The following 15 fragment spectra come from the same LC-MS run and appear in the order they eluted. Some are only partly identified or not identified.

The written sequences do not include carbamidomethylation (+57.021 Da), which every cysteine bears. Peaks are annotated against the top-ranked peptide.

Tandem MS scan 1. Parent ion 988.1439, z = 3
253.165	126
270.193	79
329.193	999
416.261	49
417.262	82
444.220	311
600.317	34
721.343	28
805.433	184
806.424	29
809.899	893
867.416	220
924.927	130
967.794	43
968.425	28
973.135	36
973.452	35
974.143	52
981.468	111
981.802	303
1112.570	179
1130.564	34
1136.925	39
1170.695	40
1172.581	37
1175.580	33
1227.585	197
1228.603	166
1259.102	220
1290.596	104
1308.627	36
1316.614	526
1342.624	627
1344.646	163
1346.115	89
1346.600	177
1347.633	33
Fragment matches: {"y3+ +GPR": 329.19, "y4+ +D": 444.22, "y15++": 809.90, "y16++ +D": 867.42, "y17++ +D": 924.93, "y26++": 1346.12, "b2+ +IR": 270.19, "b11+": 1112.57, "b12+ +D": 1227.59, "b13+ +D": 1342.62, "b24++": 1259.10, "b25++ +D": 1316.61, "b2-NH3+": 253.17, "prec-H2O+++": 981.47, "prec-NH3+++": 981.80}
Peptide: IRPTNASGTVDDDGPHEVRLEAADDGPR selected as M+2
Estimated confidence: strong, 90%

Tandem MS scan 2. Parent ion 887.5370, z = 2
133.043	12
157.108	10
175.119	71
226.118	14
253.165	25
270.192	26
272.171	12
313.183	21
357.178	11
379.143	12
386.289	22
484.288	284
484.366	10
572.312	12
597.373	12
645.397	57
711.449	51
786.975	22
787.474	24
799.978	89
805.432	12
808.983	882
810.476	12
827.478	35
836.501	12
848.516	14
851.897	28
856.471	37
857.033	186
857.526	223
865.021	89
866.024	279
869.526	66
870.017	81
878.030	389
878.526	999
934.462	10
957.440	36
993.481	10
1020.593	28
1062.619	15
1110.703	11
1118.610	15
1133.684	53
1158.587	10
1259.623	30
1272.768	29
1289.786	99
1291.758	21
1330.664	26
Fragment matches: {"y1+ +R": 175.12, "y7+": 711.45, "y12+": 1289.79, "y12++": 645.40, "b2+ +LR": 270.19, "b4+ +VD": 484.29, "b5+ +I": 597.37, "b9+": 1062.62, "b15++": 799.98, "y1-H2O+": 157.11, "y12-NH3+": 1272.77, "b2-NH3+": 253.17, "prec-H2O++": 878.03, "prec-NH3++": 878.53}
Peptide: LRVDIHTARPGIVIGR selected as M+1
Estimated confidence: moderate, 80%

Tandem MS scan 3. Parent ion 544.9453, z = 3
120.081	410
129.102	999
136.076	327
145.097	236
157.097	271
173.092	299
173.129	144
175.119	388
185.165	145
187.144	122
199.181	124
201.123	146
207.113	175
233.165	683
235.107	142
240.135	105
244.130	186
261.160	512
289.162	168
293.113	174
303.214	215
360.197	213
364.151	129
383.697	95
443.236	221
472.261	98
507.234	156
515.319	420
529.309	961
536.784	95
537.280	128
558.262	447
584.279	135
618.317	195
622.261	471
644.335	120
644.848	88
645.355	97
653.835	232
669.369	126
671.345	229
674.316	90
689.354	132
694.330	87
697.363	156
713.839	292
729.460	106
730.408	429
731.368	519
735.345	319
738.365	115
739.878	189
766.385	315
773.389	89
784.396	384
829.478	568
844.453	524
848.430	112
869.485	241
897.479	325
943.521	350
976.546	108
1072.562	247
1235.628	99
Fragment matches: {"y1+ +R": 175.12, "y3+ +GG": 289.16, "y4+ +A": 360.20, "y5+ +M[+15.9949]": 507.23, "y6+ +D": 622.26, "y7+ +L": 735.35, "y8+ +L": 848.43, "b6+": 584.28, "b7+ +I": 697.36, "b8+ +S": 784.40, "b9+ +L": 897.48, "y5-CH4SO+": 443.24, "y6-CH4SO+": 558.26, "y7-CH4SO+": 671.35, "b8-H2O+": 766.39, "b8-H2O++": 383.70, "a7+": 669.37, "a9+": 869.49}
Peptide: TDRPGGISLLDM[+15.9949]AGGR selected as M+1
Estimated confidence: very strong, 99%

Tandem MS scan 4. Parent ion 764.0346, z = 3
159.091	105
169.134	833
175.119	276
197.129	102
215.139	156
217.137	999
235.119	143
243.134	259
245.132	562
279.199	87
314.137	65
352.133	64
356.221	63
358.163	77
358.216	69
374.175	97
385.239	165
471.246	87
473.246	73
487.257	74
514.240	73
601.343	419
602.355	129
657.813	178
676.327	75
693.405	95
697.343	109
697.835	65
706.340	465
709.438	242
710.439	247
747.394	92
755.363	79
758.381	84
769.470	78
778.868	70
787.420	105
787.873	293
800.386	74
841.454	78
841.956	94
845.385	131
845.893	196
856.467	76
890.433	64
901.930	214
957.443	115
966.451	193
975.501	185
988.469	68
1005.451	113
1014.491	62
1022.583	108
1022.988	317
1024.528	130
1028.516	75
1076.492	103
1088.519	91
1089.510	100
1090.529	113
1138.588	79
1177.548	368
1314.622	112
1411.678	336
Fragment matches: {"y5+": 601.34, "y6+ +W": 787.42, "y9+ +DST": 1090.53, "y10+ +S": 1177.55, "y12+ +PH": 1411.68, "y12++": 706.34, "y13++ +Y": 787.87, "y14++ +D": 845.39, "y15++ +I": 901.93, "y16++ +E": 966.45, "y17++ +L": 1022.99, "y18++ +M": 1088.52, "b2+ +IM": 245.13, "b3+ +L": 358.22, "b4+ +E": 487.26, "b8+": 975.50, "b11+ +HSD": 1314.62, "b11++": 657.81, "y12-H2O++": 697.34, "y12-NH3++": 697.84, "y13-H2O++": 778.87, "y16-H2O++": 957.44, "y17-NH3++": 1014.49, "a2+": 217.14, "int. LE-CO": 215.14, "int. PH": 235.12, "int. LE": 243.13, "int. LEI": 356.22, "int. EID": 358.16, "int. MLE": 374.18, "int. LEID": 471.25, "W immonium": 159.09, "y14++ 13C": 845.89}
Peptide: IMLEIDYPHSDSTWPNSRK selected as M+1
Estimated confidence: very strong, 99%

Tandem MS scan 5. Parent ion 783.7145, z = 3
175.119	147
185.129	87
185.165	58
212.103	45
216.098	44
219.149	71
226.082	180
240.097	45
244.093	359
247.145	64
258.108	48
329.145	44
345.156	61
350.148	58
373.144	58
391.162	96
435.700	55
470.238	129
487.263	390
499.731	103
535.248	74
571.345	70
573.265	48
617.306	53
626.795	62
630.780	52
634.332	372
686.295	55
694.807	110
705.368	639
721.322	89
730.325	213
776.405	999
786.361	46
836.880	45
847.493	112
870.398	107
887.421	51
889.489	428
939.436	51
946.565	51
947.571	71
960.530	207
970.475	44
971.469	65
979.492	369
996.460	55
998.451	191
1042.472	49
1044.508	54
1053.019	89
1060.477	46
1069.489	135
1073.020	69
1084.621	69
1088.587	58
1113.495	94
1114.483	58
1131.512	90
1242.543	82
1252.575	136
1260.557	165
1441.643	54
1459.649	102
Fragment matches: {"y1+ +R": 175.12, "y4+ +PNT": 487.26, "y5+ +F": 634.33, "y6+ +A": 705.37, "y7+ +A": 776.41, "y8+ +I": 889.49, "y9+ +A": 960.53, "y10+ +Q": 1088.59, "y18++": 979.49, "y19++ +F": 1053.02, "b2+ +EN": 244.09, "b3+ +F": 391.16, "b9+": 1060.48, "b10+ +A": 1131.51, "b11+ +E": 1260.56, "b11++": 630.78, "b12++ +Q": 694.81, "b13+ +A": 1459.65, "b13++": 730.33, "y4-NH3+": 470.24, "y5-NH3+": 617.31, "y19-NH3++": 1044.51, "b2-H2O+": 226.08, "b10-H2O+": 1113.50, "b10-NH3+": 1114.48, "b11-H2O+": 1242.54, "b12-NH3++": 686.30, "b13-H2O+": 1441.64, "b13-H2O++": 721.32, "a2+": 216.10, "int. AI": 185.13, "int. PN": 212.10, "int. EQ-H2O": 240.10, "int. EQ": 258.11, "int. AEQ": 329.15}
Peptide: ENFPADRETAEQAIAAFPNTR selected as M+1
Estimated confidence: very strong, 99%

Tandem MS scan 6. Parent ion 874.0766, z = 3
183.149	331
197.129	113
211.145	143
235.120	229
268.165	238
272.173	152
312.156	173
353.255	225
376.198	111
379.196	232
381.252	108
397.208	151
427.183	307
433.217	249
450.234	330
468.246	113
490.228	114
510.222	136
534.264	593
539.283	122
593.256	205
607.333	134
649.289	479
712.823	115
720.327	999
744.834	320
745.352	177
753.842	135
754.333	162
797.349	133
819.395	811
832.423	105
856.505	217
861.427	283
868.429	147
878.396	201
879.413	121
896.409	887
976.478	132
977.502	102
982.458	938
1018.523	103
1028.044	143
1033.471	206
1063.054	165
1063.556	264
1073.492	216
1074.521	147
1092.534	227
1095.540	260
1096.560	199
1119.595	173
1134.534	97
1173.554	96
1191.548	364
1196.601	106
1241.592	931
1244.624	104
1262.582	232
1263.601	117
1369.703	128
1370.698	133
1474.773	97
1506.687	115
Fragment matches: {"y4+": 376.20, "y5+ +G": 433.22, "y6+ +T": 534.26, "y7+ +D": 649.29, "y8+ +A": 720.33, "y9+ +V": 819.40, "y10+ +Y": 982.46, "y11+ +L": 1095.54, "y12+ +T": 1196.60, "y24++": 1241.59, "b2+ +HP": 235.12, "b7+": 797.35, "b8+ +V": 896.41, "b10+ +PV": 1092.53, "b8-H2O+": 878.40, "b10-H2O+": 1074.52, "b14-H2O+": 1506.69, "b14-H2O++": 753.84, "int. VP": 197.13, "int. PVD": 312.16, "int. PVDD": 427.18}
Peptide: HPAWTGM[+15.9949]VPVDDTTLYVADTGGSGR selected as M+1
Estimated confidence: weak, 55%
Other possibilities: HPAW[+15.9949]TGMVPVDDTTLYVADTGGSGR selected as M+1, weak, 45%

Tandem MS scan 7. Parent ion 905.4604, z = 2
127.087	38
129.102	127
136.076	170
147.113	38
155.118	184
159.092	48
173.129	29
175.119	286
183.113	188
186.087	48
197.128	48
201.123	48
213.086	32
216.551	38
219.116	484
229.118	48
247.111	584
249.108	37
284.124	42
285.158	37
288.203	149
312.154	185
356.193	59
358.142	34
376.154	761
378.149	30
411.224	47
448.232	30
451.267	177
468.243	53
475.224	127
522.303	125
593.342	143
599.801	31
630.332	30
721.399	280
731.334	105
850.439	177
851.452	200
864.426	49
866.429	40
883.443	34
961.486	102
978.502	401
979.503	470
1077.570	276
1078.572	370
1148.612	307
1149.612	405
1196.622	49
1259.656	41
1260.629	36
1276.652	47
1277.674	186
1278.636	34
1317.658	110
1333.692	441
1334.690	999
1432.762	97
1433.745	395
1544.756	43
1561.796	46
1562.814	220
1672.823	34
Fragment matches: {"y1+ +R": 175.12, "y2+ +L": 288.20, "y3+ +Y": 451.27, "y4+ +A": 522.30, "y5+ +A": 593.34, "y7+ +GA": 721.40, "y8+ +E": 850.44, "y9+ +Q": 978.50, "y10+ +V": 1077.57, "y11+ +A": 1148.61, "y12+ +Q": 1276.65, "y13+ +G": 1333.69, "y14+ +V": 1432.76, "y15+ +E": 1561.80, "b2+ +M[+15.9949]V": 247.11, "b3+ +E": 376.15, "b4+ +V": 475.22, "b7+ +GQA": 731.33, "y15-NH3+": 1544.76, "b2-CH4SO+": 183.11, "b3-CH4SO+": 312.15, "b3-H2O+": 358.14, "b4-CH4SO+": 411.22, "b5-CH4SO+": 468.24, "a2+": 219.12, "int. GQ": 186.09, "int. VE-CO": 201.12, "int. VE": 229.12, "int. VGQ": 285.16, "int. VGQA": 356.19, "Y immonium": 136.08, "y9+ 13C": 979.50, "y10+ 13C": 1078.57, "y11+ 13C": 1149.61, "y13+ 13C": 1334.69}
Peptide: M[+15.9949]VEVGQAVQEGAAAYLR selected as M+2
Estimated confidence: very strong, 99%

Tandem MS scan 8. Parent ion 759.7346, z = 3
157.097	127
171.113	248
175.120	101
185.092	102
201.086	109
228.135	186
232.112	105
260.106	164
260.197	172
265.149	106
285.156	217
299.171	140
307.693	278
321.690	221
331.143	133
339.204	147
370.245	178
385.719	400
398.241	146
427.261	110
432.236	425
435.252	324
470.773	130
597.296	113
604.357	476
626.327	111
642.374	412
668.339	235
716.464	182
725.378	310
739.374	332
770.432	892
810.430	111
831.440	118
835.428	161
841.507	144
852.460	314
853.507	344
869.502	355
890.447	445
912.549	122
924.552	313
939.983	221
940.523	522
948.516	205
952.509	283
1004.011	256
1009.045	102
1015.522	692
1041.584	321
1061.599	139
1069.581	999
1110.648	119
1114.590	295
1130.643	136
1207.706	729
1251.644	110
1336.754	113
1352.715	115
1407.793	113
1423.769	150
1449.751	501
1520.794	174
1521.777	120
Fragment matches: {"y1+ +R": 175.12, "y5+": 597.30, "y6+ +A": 668.34, "y7+ +A": 739.37, "y8+ +L": 852.46, "y9+ +Y": 1015.52, "y10+ +V": 1114.59, "y11+ +H": 1251.64, "y11++": 626.33, "y13+ +PT": 1449.75, "y13++": 725.38, "y14+ +A": 1520.79, "y15++ +V": 810.43, "y16++ +C": 890.45, "y17++ +V": 939.98, "y19++ +GA": 1004.01, "b2+ +LG": 171.11, "b5+ +VGA": 398.24, "y8-NH3+": 835.43, "b17-H2O++": 831.44, "a5+": 370.25, "int. VGA": 228.14, "int. GVGA": 285.16, "int. AVC": 331.14}
Peptide: LGVGAVCVAPTHVYLAAASTYR selected as M+1
Estimated confidence: very strong, 99%

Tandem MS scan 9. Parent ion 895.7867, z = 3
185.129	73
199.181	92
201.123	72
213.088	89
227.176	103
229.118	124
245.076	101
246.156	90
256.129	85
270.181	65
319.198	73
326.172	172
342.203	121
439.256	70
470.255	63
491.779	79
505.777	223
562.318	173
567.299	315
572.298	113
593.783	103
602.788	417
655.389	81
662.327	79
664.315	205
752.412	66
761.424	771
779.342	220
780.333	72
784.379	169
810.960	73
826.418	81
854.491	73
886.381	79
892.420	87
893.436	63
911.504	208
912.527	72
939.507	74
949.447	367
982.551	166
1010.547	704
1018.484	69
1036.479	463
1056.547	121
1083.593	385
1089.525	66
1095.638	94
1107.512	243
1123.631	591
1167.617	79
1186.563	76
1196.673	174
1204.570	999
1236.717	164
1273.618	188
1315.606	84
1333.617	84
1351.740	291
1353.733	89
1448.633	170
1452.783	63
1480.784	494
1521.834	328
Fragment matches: {"y3+ +TAK": 319.20, "y6+ +SEE": 664.32, "y7+ +D": 779.34, "y8+ +L": 892.42, "y9+ +G": 949.45, "y10+ +S": 1036.48, "y11+ +A": 1107.51, "y12+ +P": 1204.57, "y12++": 602.79, "y13+ +E": 1333.62, "y14+ +D": 1448.63, "b2+ +AL": 185.13, "b5+ +CAR": 572.30, "b7+ +PD": 784.38, "b9+ +IL": 1010.55, "b9++": 505.78, "b10+ +L": 1123.63, "b10++": 562.32, "b11+ +L": 1236.72, "b12+ +D": 1351.74, "b13+ +E": 1480.78, "y2-NH3+": 201.12, "y12-H2O+": 1186.56, "y12-H2O++": 593.78, "y13-H2O+": 1315.61, "b6-H2O++": 326.17, "a9+": 982.55, "a10+": 1095.64, "a13+": 1452.78, "int. IL-CO": 199.18, "int. PD": 213.09, "int. IL": 227.18, "int. DI": 229.12, "int. DE": 245.08, "int. PAS": 256.13, "int. DIL": 342.20, "int. PDIL": 439.26}
Peptide: ALCARPDILLLDEPASGLDSEETAK selected as M+1
Estimated confidence: very strong, 99%

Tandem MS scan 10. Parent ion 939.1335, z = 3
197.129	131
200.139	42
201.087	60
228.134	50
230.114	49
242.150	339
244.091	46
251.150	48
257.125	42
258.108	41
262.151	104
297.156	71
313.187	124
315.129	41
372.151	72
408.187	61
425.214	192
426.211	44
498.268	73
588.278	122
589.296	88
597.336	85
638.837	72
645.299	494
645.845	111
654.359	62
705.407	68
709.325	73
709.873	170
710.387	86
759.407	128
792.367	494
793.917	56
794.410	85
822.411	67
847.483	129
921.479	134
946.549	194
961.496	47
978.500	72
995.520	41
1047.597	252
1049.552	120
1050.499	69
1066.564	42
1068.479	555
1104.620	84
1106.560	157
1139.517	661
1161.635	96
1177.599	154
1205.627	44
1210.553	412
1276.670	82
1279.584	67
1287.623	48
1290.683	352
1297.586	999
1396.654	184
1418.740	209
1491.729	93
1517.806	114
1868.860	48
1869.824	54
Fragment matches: {"y2+ +SR": 262.15, "y3+ +Y": 425.21, "y4+ +Y": 588.28, "y5+ +G": 645.30, "y6+ +F": 792.37, "y8+ +EF": 1068.48, "y9+ +A": 1139.52, "y10+ +A": 1210.55, "y11+ +S": 1297.59, "y12+ +V": 1396.65, "y17+": 1868.86, "b3+ +AAV": 242.15, "b4+ +A": 313.19, "b6+ +GQ": 498.27, "b7+ +V": 597.34, "b9+ +LH": 847.48, "b10+ +V": 946.55, "b11+ +T": 1047.60, "b12+ +G": 1104.62, "b13+ +G": 1161.64, "b14+ +E": 1290.68, "b14++": 645.85, "b15+ +Q": 1418.74, "b15++": 709.87, "b16+ +V": 1517.81, "b16++": 759.41, "y3-NH3+": 408.19, "y11-H2O+": 1279.58, "b17-H2O++": 793.92, "b17-NH3++": 794.41, "int. QV-CO": 200.14, "int. AE": 201.09, "int. QV": 228.13, "int. SAA": 230.11, "int. GGE": 244.09, "int. LH": 251.15, "int. AGQ": 257.13, "int. EQ": 258.11, "int. GEQ": 315.13, "int. GGEQ": 372.15}
Peptide: AAVAGQVLHVTGGEQVSAAEFFGYYSR selected as M+1
Estimated confidence: very strong, 99%

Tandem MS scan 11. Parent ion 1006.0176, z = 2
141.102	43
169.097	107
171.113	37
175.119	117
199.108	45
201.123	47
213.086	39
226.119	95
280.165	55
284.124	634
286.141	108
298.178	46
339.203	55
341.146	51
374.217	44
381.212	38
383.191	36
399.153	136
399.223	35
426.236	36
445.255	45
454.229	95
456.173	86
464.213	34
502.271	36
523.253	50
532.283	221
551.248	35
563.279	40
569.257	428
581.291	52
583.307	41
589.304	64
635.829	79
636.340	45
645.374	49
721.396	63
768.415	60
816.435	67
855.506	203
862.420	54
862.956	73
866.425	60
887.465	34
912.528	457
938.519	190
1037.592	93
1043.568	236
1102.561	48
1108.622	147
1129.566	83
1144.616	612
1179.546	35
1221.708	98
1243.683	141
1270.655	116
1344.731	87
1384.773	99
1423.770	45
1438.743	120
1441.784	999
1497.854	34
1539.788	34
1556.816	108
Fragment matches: {"y1+ +R": 175.12, "y3+ +AQ": 374.22, "y4+ +A": 445.26, "y5+ +S": 532.28, "y6+ +I": 645.37, "y8+ +PL": 855.51, "y9+ +G": 912.53, "y10+ +M": 1043.57, "y11+ +T": 1144.62, "y12+ +V": 1243.68, "y13+ +T": 1344.73, "y14+ +P": 1441.78, "y14++": 721.40, "y15+ +D": 1556.82, "y17++ +PA": 862.96, "b2+ +IG": 171.11, "b3+ +D": 286.14, "b4+ +P": 383.19, "b5+ +A": 454.23, "b6+ +D": 569.26, "b9+ +PTV": 866.43, "y14-H2O+": 1423.77, "y15-NH3+": 1539.79, "b6-H2O+": 551.25, "a5+": 426.24, "int. PA-CO": 141.10, "int. PA": 169.10, "int. PT": 199.11, "int. TV": 201.12, "int. DP": 213.09, "int. PTV-H2O": 280.17, "int. DPA": 284.12, "int. PTV": 298.18, "int. GDPA": 341.15, "int. DPAD": 399.15, "int. PTVT": 399.22, "int. PADPTV": 581.29}
Peptide: IGDPADPTVTMGPLISAAQR selected as M+1
Estimated confidence: very strong, 99%

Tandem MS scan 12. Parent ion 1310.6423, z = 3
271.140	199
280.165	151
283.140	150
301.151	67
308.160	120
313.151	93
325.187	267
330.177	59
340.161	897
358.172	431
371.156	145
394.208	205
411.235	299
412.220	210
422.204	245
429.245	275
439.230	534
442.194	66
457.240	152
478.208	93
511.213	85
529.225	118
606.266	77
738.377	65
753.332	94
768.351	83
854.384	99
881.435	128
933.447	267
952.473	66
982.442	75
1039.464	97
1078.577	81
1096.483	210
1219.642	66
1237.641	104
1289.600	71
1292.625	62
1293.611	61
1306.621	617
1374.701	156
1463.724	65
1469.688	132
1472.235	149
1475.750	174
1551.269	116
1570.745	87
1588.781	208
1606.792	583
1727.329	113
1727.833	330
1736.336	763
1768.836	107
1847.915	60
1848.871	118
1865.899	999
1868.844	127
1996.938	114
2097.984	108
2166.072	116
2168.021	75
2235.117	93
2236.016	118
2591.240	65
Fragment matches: {"y4+": 478.21, "y5+ +Q": 606.27, "y6+ +F": 753.33, "y7+ +T": 854.38, "y9+ +GA": 982.44, "y10+ +G": 1039.46, "y11+ +G": 1096.48, "y13+ +PL": 1306.62, "y14+ +Y": 1469.69, "y15+ +T": 1570.75, "y17+ +PT": 1768.84, "y18+ +P": 1865.90, "y18++": 933.45, "y19+ +M": 1996.94, "y20+ +T": 2097.98, "y25+": 2591.24, "y29++": 1472.24, "y31++ +AS": 1551.27, "y35++": 1736.34, "b3+ +GVN": 271.14, "b4+ +S": 358.17, "b5+ +V": 457.24, "y3-NH3+": 301.15, "y13-NH3+": 1289.60, "y18-NH3+": 1848.87, "y29-NH3++": 1463.72, "y35-H2O++": 1727.33, "y35-NH3++": 1727.83, "b4-H2O+": 340.16, "b5-H2O+": 439.23, "a4+": 330.18, "a5+": 429.25, "int. PLGG": 325.19, "int. PGTD": 371.16, "int. PGTDA": 442.19, "int. PGTDAS": 529.23}
Peptide: GVNSVPGTDASPAAIATALHTMPPTTYPLGGGATFQCNGK selected as M+2
Estimated confidence: very strong, 99%

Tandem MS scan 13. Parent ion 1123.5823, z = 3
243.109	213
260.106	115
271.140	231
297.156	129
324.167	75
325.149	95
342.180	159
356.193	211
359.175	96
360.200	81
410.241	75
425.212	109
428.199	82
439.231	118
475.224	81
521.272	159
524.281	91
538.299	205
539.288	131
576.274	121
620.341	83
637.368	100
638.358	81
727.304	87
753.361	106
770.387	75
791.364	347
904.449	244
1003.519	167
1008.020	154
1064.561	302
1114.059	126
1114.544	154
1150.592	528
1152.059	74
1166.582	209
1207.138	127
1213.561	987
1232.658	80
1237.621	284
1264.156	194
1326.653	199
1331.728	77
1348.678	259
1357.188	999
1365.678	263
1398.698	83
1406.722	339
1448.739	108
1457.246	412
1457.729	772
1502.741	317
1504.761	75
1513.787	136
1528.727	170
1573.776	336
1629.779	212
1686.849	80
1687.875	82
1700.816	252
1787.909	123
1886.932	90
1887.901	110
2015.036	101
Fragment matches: {"y6+": 576.27, "y8+ +SQ": 791.36, "y9+ +I": 904.45, "y10+ +V": 1003.52, "y11+ +Y": 1166.58, "y12+ +A": 1237.62, "y13+ +Q": 1365.68, "y14+ +H": 1502.74, "y15+ +A": 1573.78, "y16+ +I": 1686.85, "y17+ +T": 1787.91, "y20+ +GGL": 2015.04, "y20++": 1008.02, "y21++ +L": 1064.56, "y23++ +GD": 1150.59, "y24++ +I": 1207.14, "y25++ +N": 1264.16, "y27++ +GE": 1357.19, "y28++ +V": 1406.72, "y29++ +T": 1457.25, "y30++ +L": 1513.79, "b3+ +VNG": 271.14, "b4+ +A": 342.18, "b25++": 1232.66, "y27-NH3++": 1348.68, "y29-NH3++": 1448.74, "y30-H2O++": 1504.76, "b4-H2O+": 324.17, "b4-NH3+": 325.15, "b6-H2O+": 538.30, "b6-NH3+": 539.29, "b7-H2O+": 637.37, "b7-NH3+": 638.36, "int. NGA": 243.11, "int. NGAL": 356.19}
Peptide: VNGALTVGENIGDLGGLTIAHQAYVISQGGEASR selected as M+1
Estimated confidence: very strong, 99%

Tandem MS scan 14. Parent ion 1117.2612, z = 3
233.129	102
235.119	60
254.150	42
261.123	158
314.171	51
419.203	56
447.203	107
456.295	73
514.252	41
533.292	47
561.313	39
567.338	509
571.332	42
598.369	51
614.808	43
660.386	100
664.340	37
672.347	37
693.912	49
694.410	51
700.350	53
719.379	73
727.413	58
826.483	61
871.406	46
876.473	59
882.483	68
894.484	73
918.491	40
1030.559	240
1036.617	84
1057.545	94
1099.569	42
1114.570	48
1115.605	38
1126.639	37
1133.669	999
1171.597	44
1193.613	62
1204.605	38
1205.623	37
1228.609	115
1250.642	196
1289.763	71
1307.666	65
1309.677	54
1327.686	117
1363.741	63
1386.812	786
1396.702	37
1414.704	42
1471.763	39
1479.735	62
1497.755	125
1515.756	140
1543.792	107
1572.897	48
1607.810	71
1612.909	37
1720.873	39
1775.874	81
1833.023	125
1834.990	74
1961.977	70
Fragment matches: {"y4+": 456.30, "y6+ +AA": 598.37, "y7+ +E": 727.41, "y8+ +V": 826.48, "y10+ +PL": 1036.62, "y11+ +P": 1133.67, "y11++": 567.34, "y13+ +GV": 1289.76, "y14+ +P": 1386.81, "y14++": 693.91, "y15+ +W": 1572.90, "y17+ +PY": 1833.02, "b2+ +HP": 235.12, "b6+": 561.31, "b7+ +V": 660.39, "b9+ +SF": 894.48, "b10+ +Y": 1057.55, "b11+ +G": 1114.57, "b12+ +G": 1171.60, "b13+ +G": 1228.61, "b13++": 614.81, "b14+ +V": 1327.69, "b14++": 664.34, "b15+ +S": 1414.70, "b16+ +T": 1515.76, "b18+ +PY": 1775.87, "b19+ +W": 1961.98, "b9-H2O+": 876.47, "b14-H2O+": 1309.68, "b15-H2O+": 1396.70, "b16-H2O+": 1497.76, "int. PY-CO": 233.13, "int. PGV": 254.15, "int. PY": 261.12, "int. PYW": 447.20, "int. PYWPGV": 700.35, "y14++ 13C": 694.41}
Peptide: HPLAAAVSFYGGGVSTPYWPGVPPLVEAAPALR selected as M+2
Estimated confidence: very strong, 99%

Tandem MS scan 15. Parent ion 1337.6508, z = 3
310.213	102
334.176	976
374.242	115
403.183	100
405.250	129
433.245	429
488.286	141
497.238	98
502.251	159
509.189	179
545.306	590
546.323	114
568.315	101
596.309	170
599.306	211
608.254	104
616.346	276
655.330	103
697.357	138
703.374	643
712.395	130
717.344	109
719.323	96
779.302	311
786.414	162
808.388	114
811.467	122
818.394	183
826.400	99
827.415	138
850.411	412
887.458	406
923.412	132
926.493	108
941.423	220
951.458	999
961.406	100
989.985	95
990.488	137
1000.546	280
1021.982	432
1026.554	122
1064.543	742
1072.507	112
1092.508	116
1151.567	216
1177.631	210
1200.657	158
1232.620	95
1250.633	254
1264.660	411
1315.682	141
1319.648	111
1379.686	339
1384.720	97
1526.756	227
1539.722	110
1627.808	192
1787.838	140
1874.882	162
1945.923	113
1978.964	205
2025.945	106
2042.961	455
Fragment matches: {"y3+ +QVK": 374.24, "y4+ +N": 488.29, "y5+ +G": 545.31, "y6+ +A": 616.35, "y7+ +S": 703.37, "y8+ +M[+15.9949]": 850.41, "y9+ +T": 951.46, "y10+ +L": 1064.54, "y11+ +L": 1177.63, "y12+ +S": 1264.66, "y13+ +D": 1379.69, "y14+ +F": 1526.76, "y15+ +T": 1627.81, "y16+ +C": 1787.84, "y17+ +S": 1874.88, "y18+ +A": 1945.92, "y19+ +P": 2042.96, "y19++": 1021.98, "y20++ +T": 1072.51, "b3+ +GYL": 334.18, "b4+ +V": 433.25, "b5+ +Y": 596.31, "b6+ +T": 697.36, "b7+ +E": 826.40, "b8+ +D": 941.42, "b10+ +PI": 1151.57, "b11+ +V": 1250.63, "b14+ +SSD": 1539.72, "y8-CH4SO+": 786.41, "y9-CH4SO+": 887.46, "y10-CH4SO+": 1000.55, "y12-CH4SO+": 1200.66, "y13-CH4SO+": 1315.68, "y19-CH4SO+": 1978.96, "y19-NH3+": 2025.95, "y19-CH4SO++": 989.99, "b7-H2O+": 808.39, "b8-H2O+": 923.41, "b11-H2O+": 1232.62, "b12-H2O+": 1319.65, "a4+": 405.25, "a5+": 568.32, "int. PIV": 310.21, "int. SSDI": 403.18, "int. YTED": 509.19, "int. PIVSSD": 599.31, "y19-CH4SO++ 13C": 990.49}
Peptide: GYLVYTEDPIVSSDIVNTPASCTFDSLLTM[+15.9949]SAGNQVK selected as M+2
Estimated confidence: strong, 95%

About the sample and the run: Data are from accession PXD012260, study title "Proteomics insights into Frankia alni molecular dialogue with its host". Source organism: Frankia alni ACN14a. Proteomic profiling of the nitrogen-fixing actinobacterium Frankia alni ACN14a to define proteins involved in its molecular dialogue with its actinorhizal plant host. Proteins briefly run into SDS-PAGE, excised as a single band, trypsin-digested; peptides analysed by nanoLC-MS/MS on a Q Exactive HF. Sample conditions: strain: ACN14a. enzyme=trypsin.